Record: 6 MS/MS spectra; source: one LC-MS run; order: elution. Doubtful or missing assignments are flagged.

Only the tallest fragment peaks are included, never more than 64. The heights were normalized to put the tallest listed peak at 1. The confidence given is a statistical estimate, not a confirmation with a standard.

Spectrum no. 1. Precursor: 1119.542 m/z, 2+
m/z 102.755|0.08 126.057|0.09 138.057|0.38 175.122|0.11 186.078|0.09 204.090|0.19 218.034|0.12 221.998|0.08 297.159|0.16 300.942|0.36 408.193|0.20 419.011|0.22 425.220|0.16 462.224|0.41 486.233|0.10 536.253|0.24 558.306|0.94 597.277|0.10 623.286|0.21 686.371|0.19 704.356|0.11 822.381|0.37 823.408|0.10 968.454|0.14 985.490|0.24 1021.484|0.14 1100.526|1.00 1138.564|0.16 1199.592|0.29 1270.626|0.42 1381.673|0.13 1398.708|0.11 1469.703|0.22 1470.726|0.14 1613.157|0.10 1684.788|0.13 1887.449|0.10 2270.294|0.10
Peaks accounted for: 1100.526 [y10], 558.306 [y5], 1270.626 [y12], 822.381 [b8-H2O], 1199.592 [y11], 536.253 [b5-H2O], 985.490 [y9], 623.286 [b6-H2O], 408.193 [b4-H2O], 686.371 [y6], 1138.564 [b11], 297.159 [int PAQ], 425.220 [int PAQQ], 968.454 [b9], 1021.484 [b10-H2O], 1381.673 [y13-NH3], 1398.708 [y13], 175.122 [y1]
Candidate peptides:
1) EPAQQSQAQAVN[Deamidated]GNQQPNATR: 90%

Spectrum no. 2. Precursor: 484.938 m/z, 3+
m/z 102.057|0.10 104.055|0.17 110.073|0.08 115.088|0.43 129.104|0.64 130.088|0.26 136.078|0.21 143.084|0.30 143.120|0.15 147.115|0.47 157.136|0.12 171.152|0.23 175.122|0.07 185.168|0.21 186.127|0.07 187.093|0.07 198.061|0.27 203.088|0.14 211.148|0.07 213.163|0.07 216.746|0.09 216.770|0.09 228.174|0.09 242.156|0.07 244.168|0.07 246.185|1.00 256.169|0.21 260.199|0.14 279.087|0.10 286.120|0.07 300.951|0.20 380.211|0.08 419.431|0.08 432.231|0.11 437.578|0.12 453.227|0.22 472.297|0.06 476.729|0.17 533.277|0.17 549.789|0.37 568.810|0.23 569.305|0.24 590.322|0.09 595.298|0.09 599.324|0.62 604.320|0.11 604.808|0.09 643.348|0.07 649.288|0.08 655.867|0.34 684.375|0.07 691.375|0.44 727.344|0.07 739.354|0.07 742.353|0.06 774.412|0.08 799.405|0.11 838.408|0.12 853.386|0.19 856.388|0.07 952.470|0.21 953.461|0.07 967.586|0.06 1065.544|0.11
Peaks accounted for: 246.185 [y2], 129.104 [y1-H2O], 599.324 [y10²⁺], 147.115 [y1], 115.088 [a2], 549.789 [y9²⁺], 655.867 [y11²⁺], 143.084 [b2], 130.088 [y1-NH3], 185.168 [int IV-CO], 256.169 [b3], 437.578 [y11³⁺], 604.320 [b11²⁺], 799.405 [y7], 590.322 [y10-H2O²⁺], 228.174 [a3], 110.073 [imm(H)], 684.375 [y6], 213.163 [int IV]
Candidate peptides:
1) AAIVNK[Carbamidomethyl]DHSVDVK: 70%
2) another sequence or form: 30%

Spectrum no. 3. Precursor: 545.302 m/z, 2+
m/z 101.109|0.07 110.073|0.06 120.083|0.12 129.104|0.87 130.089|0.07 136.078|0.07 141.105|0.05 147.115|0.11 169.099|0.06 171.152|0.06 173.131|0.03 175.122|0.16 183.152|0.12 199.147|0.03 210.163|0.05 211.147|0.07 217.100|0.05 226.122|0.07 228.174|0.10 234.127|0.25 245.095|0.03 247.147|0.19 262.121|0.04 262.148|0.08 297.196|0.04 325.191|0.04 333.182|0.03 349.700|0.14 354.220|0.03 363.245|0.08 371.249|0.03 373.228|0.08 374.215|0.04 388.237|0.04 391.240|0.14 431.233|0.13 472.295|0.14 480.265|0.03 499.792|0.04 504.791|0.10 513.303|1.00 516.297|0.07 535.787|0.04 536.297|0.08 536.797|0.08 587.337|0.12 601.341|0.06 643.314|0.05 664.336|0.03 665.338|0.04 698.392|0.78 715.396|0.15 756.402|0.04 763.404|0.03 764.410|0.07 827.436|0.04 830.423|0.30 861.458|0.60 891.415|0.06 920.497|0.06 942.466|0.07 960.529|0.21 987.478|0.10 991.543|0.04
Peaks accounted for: none made
Candidate peptides: not identified

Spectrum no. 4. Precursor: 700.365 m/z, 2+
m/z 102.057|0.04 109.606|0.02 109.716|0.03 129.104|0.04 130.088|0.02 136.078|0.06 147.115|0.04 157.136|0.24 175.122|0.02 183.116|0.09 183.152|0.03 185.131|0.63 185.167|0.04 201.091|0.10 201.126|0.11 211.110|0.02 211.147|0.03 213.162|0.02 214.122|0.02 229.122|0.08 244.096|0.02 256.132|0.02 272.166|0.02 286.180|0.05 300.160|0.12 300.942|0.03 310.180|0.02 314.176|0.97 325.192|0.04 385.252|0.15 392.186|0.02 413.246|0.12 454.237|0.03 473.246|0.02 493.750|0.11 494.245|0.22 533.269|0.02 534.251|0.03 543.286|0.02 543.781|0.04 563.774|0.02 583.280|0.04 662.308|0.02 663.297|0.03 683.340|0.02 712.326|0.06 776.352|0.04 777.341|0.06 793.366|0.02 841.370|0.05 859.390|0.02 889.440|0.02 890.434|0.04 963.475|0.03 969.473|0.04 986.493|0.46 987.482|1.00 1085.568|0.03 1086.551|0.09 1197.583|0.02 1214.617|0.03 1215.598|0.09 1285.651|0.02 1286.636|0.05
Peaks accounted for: 987.482 [y8], 314.176 [b3], 185.131 [b2], 157.136 [a2], 494.245 [y8²⁺], 385.252 [a4], 300.160 [int AEV], 413.246 [b4], 201.126 [int EV-CO], 201.091 [int AE], 1086.551 [y9], 1215.598 [y10], 229.122 [int EV], 777.341 [y6], 1286.636 [y11], 286.180 [a3], 543.781 [y9²⁺], 102.057 [imm(E)], 969.473 [y8-H2O], 147.115 [y1], 129.104 [y1-H2O], 890.434 [y7], 211.147 [int PL], 183.152 [int PL-CO], 533.269 [y4], 662.308 [y5], 130.088 [y1-NH3], 211.110 [int EV-H2O], 1197.583 [y10-H2O]
Candidate peptides:
1) IAEVPLN[Deamidated]EEEQK: 70%
2) IAEVPLNEEEQ[Deamidated]K: 30%
These differ only in where the modification sits.

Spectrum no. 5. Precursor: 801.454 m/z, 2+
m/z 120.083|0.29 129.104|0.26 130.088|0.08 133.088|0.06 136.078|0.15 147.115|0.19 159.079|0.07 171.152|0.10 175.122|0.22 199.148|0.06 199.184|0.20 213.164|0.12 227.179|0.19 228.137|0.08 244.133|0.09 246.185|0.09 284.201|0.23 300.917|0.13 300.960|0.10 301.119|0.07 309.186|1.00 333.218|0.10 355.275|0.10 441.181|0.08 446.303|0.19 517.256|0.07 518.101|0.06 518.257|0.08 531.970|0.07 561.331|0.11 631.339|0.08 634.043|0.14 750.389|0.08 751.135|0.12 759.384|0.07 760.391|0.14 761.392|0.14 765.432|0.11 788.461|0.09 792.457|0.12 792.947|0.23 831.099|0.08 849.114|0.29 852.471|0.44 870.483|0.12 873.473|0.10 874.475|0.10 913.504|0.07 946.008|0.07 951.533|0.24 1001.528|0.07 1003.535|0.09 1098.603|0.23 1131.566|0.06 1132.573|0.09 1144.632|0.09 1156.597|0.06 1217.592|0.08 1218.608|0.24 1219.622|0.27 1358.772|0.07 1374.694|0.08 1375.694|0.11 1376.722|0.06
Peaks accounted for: 129.104 [y1-H2O], 792.947 [prec-NH3²⁺], 446.303 [y4], 147.115 [y1], 792.457 [prec-H2O²⁺], 561.331 [y5], 333.218 [y3], 788.461 [y7], 1144.632 [y10], 246.185 [y2], 244.133 [b2], 130.088 [y1-NH3], 913.504 [b8], 1358.772 [y12], 1156.597 [b10]
Candidate peptides:
1) KDTLNEIVQN[Deamidated]LSVK: 90%

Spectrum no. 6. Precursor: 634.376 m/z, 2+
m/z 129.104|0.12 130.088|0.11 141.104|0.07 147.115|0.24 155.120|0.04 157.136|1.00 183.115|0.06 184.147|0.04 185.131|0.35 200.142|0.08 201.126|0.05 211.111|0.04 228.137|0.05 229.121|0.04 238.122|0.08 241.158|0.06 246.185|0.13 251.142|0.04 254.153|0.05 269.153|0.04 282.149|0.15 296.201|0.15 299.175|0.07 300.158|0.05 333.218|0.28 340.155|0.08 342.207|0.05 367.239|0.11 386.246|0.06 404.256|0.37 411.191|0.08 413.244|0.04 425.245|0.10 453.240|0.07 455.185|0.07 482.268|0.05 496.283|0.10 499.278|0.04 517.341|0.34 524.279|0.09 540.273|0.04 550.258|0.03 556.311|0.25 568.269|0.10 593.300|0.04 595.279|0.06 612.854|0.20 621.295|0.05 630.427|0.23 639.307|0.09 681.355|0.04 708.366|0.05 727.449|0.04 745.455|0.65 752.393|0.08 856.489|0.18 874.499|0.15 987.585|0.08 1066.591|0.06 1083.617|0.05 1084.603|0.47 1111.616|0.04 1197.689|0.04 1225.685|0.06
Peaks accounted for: 157.136 [a2], 745.455 [y7], 404.256 [y4], 185.131 [b2], 517.341 [y5], 333.218 [y3], 147.115 [y1], 630.427 [y6], 856.489 [y8], 282.149 [b3-NH3], 246.185 [y2], 129.104 [y1-H2O], 130.088 [y1-NH3], 340.155 [int IE[Dehydrated]D], 200.142 [int LN-CO], 453.240 [int IE[Dehydrated]DI], 299.175 [b3], 1066.591 [y10-NH3], 386.246 [y4-H2O], 1083.617 [y10], 621.295 [b6-NH3], 201.126 [int DI-CO], 342.207 [int DII], 228.137 [int LN], 413.244 [int DIIA], 229.121 [int DI], 727.449 [y7-H2O]
Candidate peptides:
1) ALNIE[Dehydrated]DIIASVK: 50%
2) ALNIED[Dehydrated]IIASVK: 10%
3) another sequence or form: 40%
These differ only in where the modification sits.

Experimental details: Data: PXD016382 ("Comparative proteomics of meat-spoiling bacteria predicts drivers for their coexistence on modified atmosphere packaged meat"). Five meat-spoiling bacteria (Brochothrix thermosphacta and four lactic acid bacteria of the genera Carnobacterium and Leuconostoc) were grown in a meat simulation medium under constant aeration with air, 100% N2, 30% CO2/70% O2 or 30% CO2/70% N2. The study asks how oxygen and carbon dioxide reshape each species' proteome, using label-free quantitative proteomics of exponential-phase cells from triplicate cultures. Conditions of this sample: material: bacterial cells; medium: meat simulation medium; time: exponential growth phase. Peptides were produced with trypsin as the protease. Fragmentation: HCD; instrument: Q Exactive HF-X.